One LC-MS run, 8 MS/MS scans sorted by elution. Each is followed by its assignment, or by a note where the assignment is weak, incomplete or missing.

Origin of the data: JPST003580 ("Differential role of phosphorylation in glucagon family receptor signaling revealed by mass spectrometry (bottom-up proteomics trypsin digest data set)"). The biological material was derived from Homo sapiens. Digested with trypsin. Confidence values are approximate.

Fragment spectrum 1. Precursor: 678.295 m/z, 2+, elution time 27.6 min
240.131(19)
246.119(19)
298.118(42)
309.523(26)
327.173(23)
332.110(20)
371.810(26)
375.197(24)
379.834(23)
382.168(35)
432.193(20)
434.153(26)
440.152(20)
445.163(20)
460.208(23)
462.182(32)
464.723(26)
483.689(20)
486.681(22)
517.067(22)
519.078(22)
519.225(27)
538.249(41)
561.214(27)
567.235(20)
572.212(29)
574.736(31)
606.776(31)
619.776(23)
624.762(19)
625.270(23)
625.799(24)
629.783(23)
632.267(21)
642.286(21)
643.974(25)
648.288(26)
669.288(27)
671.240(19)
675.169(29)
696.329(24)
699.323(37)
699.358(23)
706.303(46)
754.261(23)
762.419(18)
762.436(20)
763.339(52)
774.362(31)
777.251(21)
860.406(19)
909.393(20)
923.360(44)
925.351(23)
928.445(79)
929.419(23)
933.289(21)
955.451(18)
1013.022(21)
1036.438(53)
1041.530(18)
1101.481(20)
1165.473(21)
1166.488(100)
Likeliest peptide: KM[+15.9949]EDSVGC[+57.0215]LETA
Confidence: tentative
Peaks accounted for: int EDS (332.110); b7^2+ (382.168); b8^2+ (462.182); b10-17^2+ (574.736); b11-18^2+ (624.762); y6-18 (632.267); parent-18^2+ (669.288); b6 (706.303); b7 (763.339); b8 (923.360); b9 (1036.438); b10-64 (1101.481); b10 (1165.473)

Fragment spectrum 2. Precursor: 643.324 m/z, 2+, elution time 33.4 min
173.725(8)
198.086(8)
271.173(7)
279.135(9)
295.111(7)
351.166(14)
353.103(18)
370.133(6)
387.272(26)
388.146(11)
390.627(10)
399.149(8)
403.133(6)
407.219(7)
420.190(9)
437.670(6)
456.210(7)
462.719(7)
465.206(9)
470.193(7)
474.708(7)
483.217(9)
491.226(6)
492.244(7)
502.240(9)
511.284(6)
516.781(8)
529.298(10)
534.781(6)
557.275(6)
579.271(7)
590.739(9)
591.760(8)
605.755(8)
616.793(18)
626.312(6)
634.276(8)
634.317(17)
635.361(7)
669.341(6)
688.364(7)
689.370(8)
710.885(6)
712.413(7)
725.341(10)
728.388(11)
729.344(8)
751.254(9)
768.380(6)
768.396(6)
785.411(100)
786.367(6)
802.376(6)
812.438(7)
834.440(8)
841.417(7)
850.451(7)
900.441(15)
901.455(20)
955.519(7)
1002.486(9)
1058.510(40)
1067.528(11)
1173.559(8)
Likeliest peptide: LNGTDPE[+57.0215]DVIR
Confidence: tentative
Alternative assignments: LNGTDPED[+57.0215]VIR (speculative)
The fragments leave the site open.
Peaks accounted for under the best match: y2-17 (271.173); y3 (387.272); int NGTD (388.146); int DPE[+57.0215] (399.149); b5-18 (483.217); y8-18^2+ (492.244); parent-18^2+ (634.317); y5 (688.364); y6-17 (768.396); y6 (785.411); y7 (900.441); y9 (1058.510)

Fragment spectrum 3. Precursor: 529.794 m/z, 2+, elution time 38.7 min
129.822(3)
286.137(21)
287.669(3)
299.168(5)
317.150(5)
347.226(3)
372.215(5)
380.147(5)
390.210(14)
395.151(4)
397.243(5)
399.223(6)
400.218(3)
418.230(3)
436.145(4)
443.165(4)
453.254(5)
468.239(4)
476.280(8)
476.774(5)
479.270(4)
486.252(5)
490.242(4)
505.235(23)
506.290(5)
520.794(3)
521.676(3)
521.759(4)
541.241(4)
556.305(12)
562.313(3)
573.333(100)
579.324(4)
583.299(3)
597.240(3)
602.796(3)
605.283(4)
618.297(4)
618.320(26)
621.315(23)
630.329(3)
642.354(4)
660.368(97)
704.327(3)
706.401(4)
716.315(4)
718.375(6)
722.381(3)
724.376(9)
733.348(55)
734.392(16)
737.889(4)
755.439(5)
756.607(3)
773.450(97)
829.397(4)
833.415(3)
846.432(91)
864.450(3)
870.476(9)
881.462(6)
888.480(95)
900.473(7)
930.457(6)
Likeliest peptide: [+57.0215]-IDISPSTLR
Confidence: good
Monoisotopic mass: 1057.5768 Da
Bonds covered: 5 of 8
Peaks accounted for: b2 (286.137); b3 (399.223); b4-18 (468.239); y4 (476.280); b4 (486.252); parent-18^2+ (520.794); y5-17 (556.305); y5 (573.333); b5 (583.299); y6-18 (642.354); y6 (660.368); y7-18 (755.439); y7 (773.450); y8-18 (870.476); y8 (888.480)

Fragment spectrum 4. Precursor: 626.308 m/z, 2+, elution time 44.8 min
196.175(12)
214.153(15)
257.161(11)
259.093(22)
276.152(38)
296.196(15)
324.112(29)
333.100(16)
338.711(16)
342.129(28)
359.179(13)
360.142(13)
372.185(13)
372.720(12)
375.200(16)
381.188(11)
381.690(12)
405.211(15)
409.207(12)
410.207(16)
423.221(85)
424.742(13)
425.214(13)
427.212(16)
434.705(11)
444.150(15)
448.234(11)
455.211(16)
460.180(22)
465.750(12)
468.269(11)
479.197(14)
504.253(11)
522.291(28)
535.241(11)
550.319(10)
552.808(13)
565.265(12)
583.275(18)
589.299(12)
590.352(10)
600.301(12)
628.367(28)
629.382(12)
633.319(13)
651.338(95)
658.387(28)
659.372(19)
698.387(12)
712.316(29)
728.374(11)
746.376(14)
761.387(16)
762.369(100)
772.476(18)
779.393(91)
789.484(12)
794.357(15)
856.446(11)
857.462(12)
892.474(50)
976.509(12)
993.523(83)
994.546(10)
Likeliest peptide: EETLQEVFEK
Confidence: firm
Monoisotopic mass: 1250.6030 Da
Bonds covered: 7 of 9
Peaks accounted for: b2 (259.093); y2 (276.152); b3-18 (342.129); b3 (360.142); y6-18^2+ (381.188); y6-17^2+ (381.690); y3-18 (405.211); y3 (423.221); b4-18 (455.211); y4 (522.291); b5-18 (583.275); y5-18 (633.319); y5 (651.338); b6-18 (712.316); y6-18 (761.387); y6-17 (762.369); y6 (779.393); y7 (892.474); y8-17 (976.509); y8 (993.523)

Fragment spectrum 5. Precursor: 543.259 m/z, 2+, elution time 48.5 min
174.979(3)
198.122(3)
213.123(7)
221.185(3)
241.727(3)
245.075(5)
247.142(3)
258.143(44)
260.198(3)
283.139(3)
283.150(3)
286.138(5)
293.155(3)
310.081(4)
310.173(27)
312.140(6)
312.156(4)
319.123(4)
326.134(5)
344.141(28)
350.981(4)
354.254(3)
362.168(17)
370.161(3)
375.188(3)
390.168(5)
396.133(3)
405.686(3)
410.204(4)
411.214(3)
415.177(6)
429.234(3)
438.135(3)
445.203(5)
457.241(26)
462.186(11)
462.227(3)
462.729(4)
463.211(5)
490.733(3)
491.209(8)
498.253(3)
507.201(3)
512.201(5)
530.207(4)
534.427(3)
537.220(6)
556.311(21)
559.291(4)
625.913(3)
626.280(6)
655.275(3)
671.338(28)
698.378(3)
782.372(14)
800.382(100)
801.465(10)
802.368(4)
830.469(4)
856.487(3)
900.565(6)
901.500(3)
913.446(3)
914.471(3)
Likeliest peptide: [+57.0215]-DIEDVFYK
Confidence: fair
Alternative assignments: D[+57.0215]IEDVFYK (speculative)
The fragments leave the site open.
Peaks accounted for under the best match: int ED (245.075); int VF (247.142); a2 (258.143); b2 (286.138); y2 (310.173); int EDV-18 (326.134); int EDV (344.141); int DVF (362.168); int VFY (410.204); b3 (415.177); y3 (457.241); int EDVF (491.209); b4-18 (512.201); b4 (530.207); y4 (556.311); y5 (671.338); y6-18 (782.372); y6 (800.382)

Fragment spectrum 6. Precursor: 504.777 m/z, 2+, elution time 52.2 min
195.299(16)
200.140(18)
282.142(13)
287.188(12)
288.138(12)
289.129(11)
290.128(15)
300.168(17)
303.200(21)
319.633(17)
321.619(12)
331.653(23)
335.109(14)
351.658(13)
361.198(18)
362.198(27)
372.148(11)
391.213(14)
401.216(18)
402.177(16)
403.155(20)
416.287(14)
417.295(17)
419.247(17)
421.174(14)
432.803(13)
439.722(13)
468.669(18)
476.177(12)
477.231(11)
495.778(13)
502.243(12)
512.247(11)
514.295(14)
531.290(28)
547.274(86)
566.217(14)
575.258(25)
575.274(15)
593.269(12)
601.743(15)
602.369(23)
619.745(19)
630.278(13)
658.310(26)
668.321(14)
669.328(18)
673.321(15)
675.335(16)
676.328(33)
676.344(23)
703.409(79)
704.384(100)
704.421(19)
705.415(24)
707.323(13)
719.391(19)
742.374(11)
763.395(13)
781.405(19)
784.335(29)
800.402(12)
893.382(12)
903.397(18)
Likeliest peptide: [+57.0215]-TFTWLVGK
Confidence: fair
Peaks accounted for: b2-18 (288.138); y3 (303.200); y4 (416.287); parent-18^2+ (495.778); b4-18 (575.258); b4 (593.269); y5 (602.369); y6 (703.409)

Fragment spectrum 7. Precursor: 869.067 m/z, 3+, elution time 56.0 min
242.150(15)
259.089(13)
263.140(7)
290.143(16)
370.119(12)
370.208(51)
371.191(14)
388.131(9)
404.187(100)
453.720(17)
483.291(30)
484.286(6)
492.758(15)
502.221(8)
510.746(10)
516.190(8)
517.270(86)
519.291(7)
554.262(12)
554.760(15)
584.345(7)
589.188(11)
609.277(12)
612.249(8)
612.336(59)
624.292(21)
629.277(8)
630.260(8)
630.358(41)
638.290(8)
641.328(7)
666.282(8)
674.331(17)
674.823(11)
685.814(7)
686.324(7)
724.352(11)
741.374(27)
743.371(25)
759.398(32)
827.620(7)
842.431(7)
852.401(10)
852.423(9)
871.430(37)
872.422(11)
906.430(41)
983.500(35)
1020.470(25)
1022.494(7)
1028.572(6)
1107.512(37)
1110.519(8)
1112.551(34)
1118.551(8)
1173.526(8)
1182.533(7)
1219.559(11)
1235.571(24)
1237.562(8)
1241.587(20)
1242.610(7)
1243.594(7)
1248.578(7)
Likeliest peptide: [+57.0215]-IAQLEEELEEEQSNM[+15.9949]ELLNDR
Confidence: fair
Peaks accounted for: b2 (242.150); int EE (259.089); y2 (290.143); b3 (370.208); y6-18^2+ (371.191); int EEE (388.131); y3 (404.187); y7^2+ (453.720); b4 (483.291); y8-17^2+ (502.221); y8^2+ (510.746); int EEEQ (516.190); y4 (517.270); y9^2+ (554.262); y9^2+ iso1 (554.760); y10-18^2+ (609.277); b5 (612.336); y5 (630.358); b6-17 (724.352); b6 (741.374); y6 (759.398); y7-64 (842.431); b7-18 (852.401); y7 (906.430); b8 (983.500); y8 (1020.470); y9 (1107.512); b9 (1112.551); y19-18^2+ (1173.526); y19^2+ (1182.533); y10 (1235.571); b10 (1241.587)

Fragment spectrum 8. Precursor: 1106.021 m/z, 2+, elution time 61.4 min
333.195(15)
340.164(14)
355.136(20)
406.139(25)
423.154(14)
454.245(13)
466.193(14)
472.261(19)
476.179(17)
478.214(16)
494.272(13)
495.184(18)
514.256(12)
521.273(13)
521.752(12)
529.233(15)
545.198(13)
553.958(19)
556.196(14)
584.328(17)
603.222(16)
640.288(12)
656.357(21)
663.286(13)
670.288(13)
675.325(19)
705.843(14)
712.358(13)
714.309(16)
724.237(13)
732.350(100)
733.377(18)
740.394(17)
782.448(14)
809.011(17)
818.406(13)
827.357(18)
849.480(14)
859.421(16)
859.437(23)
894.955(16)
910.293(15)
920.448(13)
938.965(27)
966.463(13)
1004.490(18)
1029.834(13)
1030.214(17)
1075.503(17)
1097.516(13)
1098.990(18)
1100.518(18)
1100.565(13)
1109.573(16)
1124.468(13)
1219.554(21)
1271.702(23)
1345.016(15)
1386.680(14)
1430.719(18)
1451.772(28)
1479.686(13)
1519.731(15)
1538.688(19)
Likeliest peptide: ISENSYSLDDLEIGPGQLSSS
Confidence: tentative
Peaks accounted for: y7 (675.325); y8 (732.350); parent-17^2+ (1097.516); b10 (1124.468); b11-18 (1219.554); y14 (1430.719); b13 (1479.686)